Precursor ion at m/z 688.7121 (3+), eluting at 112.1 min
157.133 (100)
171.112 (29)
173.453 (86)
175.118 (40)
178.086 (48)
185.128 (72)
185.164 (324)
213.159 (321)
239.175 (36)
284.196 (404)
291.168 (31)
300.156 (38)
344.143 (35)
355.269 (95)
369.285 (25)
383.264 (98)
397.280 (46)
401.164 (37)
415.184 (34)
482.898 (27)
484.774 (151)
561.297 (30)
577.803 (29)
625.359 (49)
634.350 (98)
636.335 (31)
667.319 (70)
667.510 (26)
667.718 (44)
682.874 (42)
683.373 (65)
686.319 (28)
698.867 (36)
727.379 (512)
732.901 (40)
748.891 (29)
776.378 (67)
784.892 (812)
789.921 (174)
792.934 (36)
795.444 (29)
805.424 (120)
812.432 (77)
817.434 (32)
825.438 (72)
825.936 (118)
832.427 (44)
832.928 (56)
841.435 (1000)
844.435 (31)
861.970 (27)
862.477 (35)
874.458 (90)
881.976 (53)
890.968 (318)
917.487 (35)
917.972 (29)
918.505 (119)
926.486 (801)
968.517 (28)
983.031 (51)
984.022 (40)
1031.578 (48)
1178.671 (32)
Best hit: VLAVLN[+0.9840]GELADRPPVSAWR
Reliability: confident, 99%
Competing matches: nothing close
Monoisotopic mass: 2063.1164 Da | Matched intensity: 75% | Bonds covered: 12 of 18 | Order taken from the database: A10-D11, P13-W18
What each peak is: internal LA-CO (157.133); internal AV (171.112); y1 (175.118); internal LA (185.128); a2 (185.164); b2 (213.159); b3 (284.196); internal GEL (300.156); a4 (355.269); b4 (383.264); internal LAVL (397.280); internal LN[+0.9840]GE (415.184); y8²⁺ (484.774); y10²⁺ (577.803); y11²⁺ (634.350); y12²⁺ (698.867); y13²⁺ (727.379); y14-NH3²⁺ (776.378); y14²⁺ (784.892); y7 (812.432); y15-H2O²⁺ (832.427); y15-NH3²⁺ (832.928); y15²⁺ (841.435); y16²⁺ (890.968); y17-H2O²⁺ (917.487); y17-NH3²⁺ (917.972); y17²⁺ (926.486); y18²⁺ (983.031)

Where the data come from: Study of urolithin metabolism by gut Enterocloster species. Cultures of E. asparagiformis, E. citroniae and E. pacaense were treated with urolithin M6 or DMSO vehicle, and untargeted proteomics was used to find proteins induced by the urolithin, leading to a 10-hydroxy urolithin dehydroxylase operon (uxd). Experimental condition: material: cell lysate; treatment: vehicle (DMSO); time: 4 h. Protease used: trypsin. Mass spectrometer used: Orbitrap Fusion.